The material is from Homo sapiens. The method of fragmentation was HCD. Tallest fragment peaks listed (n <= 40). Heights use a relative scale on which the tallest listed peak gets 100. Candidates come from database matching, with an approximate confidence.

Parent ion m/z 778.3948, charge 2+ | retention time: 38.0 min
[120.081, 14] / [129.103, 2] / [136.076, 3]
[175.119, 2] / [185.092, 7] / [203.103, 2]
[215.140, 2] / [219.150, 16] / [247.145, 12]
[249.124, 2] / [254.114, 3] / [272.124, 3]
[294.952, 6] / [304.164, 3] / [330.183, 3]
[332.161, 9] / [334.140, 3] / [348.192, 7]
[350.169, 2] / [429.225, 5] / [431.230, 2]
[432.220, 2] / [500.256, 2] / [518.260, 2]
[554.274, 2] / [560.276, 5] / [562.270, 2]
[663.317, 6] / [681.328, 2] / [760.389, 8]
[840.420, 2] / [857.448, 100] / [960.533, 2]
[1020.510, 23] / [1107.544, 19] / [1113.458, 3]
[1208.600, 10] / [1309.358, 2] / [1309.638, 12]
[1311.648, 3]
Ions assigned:
y1 +R: 175.119
y2 +E: 304.164
y3 +Q: 432.220
y4 +Q: 560.276
y6 +SL: 760.389
y7 +P: 857.448
y7++: 429.225
y8 +Y: 1020.510
y9 +S: 1107.544
y9++: 554.274
y10 +T: 1208.600
y11 +T: 1309.638
b2 +VF: 247.145
b3 +T: 348.192
y7-NH3: 840.420
b3-H2O: 330.183
b4-H2O: 431.230
b5-H2O: 518.260
b6-H2O: 681.328
a2: 219.150
internal PS: 185.092
internal TT: 203.103
internal FT: 249.124
internal FTT-H2O: 332.161
internal FTT: 350.169
immonium F: 120.081
immonium Y: 136.076
Peptide: VFTTSYPSLQQER [99%]
Modifications: none
Molecular formula: C69H106N18O23
Precursor error: +4.6 ppm
Matched intensity: 88%
Source protein: Small RNA 2'-O-methyltransferase (HENMT1, Q5T8I9)
Protein positions: 253-265
Species: Homo sapiens